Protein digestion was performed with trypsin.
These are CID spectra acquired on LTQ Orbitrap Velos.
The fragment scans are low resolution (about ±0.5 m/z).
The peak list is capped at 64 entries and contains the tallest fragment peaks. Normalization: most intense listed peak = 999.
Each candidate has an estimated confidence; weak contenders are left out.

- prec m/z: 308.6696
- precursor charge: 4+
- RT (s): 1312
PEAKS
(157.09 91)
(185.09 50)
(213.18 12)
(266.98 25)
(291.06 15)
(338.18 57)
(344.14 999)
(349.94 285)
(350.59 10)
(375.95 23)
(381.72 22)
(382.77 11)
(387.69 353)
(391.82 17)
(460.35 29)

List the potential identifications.
ALQHEIDHLR - 99%

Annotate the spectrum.
157.09 is a2 or y1-H2O; 185.09 is b2; 349.94 is y8³⁺; 387.69 is y9³⁺; 460.35 is y7²⁺